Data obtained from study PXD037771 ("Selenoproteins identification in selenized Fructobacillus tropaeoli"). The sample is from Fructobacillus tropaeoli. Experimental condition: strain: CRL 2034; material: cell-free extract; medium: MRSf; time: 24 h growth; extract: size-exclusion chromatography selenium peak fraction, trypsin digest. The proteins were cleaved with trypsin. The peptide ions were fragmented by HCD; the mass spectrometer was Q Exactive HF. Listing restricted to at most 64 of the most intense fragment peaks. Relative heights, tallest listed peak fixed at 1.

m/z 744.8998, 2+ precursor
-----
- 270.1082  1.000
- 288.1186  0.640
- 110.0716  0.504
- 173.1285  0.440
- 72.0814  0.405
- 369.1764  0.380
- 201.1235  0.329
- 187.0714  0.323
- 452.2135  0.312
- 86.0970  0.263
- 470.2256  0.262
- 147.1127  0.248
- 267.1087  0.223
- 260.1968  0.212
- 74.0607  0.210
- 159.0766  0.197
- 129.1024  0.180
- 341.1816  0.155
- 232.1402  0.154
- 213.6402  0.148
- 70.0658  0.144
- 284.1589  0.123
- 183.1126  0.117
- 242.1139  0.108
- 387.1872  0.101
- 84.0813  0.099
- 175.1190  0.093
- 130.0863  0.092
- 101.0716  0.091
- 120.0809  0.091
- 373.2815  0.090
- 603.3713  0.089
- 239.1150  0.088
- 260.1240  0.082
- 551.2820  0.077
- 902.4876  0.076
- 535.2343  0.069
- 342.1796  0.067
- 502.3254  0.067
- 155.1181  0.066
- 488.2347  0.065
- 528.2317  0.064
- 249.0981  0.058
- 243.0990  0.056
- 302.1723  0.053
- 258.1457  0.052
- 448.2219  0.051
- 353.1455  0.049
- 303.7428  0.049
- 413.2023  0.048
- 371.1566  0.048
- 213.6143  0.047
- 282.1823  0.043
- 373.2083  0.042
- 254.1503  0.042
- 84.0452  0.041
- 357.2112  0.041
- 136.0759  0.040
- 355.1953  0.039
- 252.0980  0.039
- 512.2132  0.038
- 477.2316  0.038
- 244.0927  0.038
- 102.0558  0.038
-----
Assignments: 147.1127 (y1 +K), 260.1968 (y2 +L), 373.2815 (y3 +I), 502.3254 (y4 +E), 603.3713 (y5 +T), 902.4876 (y8 +GNQ), 187.0714 (b2 +DA), 288.1186 (b3 +T), 387.1872 (b4 +V), 488.2347 (b5 +T), 129.1024 (y1-H2O), 130.0863 (y1-NH3), 270.1082 (b3-H2O), 369.1764 (b4-H2O), 470.2256 (b5-H2O), 159.0766 (a2), 260.1240 (a3), 173.1285 (int TV-CO), 183.1126 (int TV-H2O), 201.1235 (int TV), 258.1457 (int TVG), 284.1589 (int TVT-H2O), 302.1723 (int TVT), 357.2112 (int VTVG), 373.2083 (int ATVT), 72.0814 (immonium V), 74.0607 (immonium T), 84.0452 (immonium E-H2O), 84.0813 (immonium K-NH3), 86.0970 (immonium L/I), 101.0716 (immonium Q), 102.0558 (immonium E)
Proposed sequence: DATVTVGNQTEILK
Match probability: 99%
Mods: none; Error: +1.3 ppm; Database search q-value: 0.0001; Precursor neutral mass: 1487.785 Da; Order taken from the database: D1-A2, G7-Q9